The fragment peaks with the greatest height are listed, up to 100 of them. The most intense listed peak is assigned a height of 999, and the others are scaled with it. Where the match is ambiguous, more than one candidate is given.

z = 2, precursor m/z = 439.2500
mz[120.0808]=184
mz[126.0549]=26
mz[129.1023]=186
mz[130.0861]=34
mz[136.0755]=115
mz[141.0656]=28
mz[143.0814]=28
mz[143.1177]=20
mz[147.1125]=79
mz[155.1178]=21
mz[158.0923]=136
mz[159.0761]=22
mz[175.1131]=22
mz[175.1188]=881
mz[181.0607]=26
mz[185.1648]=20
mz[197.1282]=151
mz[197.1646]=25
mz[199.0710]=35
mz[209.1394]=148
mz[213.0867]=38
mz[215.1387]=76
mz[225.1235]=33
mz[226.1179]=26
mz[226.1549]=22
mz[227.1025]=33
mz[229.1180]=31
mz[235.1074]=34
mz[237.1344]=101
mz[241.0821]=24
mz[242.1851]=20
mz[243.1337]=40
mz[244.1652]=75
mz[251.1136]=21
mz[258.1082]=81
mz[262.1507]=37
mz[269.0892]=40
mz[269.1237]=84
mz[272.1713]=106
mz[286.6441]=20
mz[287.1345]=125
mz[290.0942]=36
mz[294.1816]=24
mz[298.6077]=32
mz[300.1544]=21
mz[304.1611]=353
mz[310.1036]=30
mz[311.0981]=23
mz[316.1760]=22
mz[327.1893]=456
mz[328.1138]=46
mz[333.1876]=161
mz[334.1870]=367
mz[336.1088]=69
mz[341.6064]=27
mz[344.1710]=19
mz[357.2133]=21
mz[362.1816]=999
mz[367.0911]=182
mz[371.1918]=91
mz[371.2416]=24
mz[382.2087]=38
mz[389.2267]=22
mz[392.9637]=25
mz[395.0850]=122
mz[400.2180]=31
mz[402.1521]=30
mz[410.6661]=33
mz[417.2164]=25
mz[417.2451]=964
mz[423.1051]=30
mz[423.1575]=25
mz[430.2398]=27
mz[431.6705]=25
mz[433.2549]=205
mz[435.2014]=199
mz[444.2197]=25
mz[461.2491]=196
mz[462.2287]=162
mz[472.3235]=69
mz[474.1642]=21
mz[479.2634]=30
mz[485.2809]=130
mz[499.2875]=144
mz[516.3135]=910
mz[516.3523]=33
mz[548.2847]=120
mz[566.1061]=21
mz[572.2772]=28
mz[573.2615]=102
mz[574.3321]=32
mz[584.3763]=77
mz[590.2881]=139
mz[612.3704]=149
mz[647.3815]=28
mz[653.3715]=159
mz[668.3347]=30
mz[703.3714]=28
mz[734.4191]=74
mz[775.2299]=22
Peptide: (pyro)-QLHVLER 0.99
PTMs: cyclisation to pyroglutamate on the N-terminus; Elemental formula: C39H64N12O11; Bond coverage: 5 of 6; Protein's organism: Saccharomyces cerevisiae; Precursor neutral mass: 876.485 Da; Stretches of unproven order: Q1-L2
Fragment assignments: 175.1188 -> y1; 304.1611 -> y2; 417.2451 -> y3; 516.3135 -> y4; 653.3715 -> y5; 327.1893 -> y5^2; 225.1235 -> b2; 362.1816 -> b3; 461.2491 -> b4; 574.3321 -> b5; 703.3714 -> b6; 158.0923 -> y1-NH3; 287.1345 -> y2-NH3; 400.2180 -> y3-NH3; 499.2875 -> y4-NH3; 344.1710 -> b3-H2O; 444.2197 -> b4-NH3; 197.1282 -> a2; 334.1870 -> a3; 433.2549 -> a4; 430.2398 -> p-H2O^2; 209.1394 -> internal HV-CO; 215.1387 -> internal LE-CO; 237.1344 -> internal HV; 243.1337 -> internal LE; 479.2634 -> internal HVLE

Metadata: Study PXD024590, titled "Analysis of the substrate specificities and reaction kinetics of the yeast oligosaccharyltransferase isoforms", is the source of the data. Taxon: Saccharomyces cerevisiae. Experimental condition: strain: BY4742 derivative; material: purified oligosaccharyltransferase complex; genotype: OST3 complex only (ost6 deletion, OST3 overexpression, OST4-1D4 tag); extract: tryptic peptides, EndoH deglycosylated. The peptides result from digestion with trypsin. Spectra were acquired by HCD fragmentation; the instrument was Q Exactive.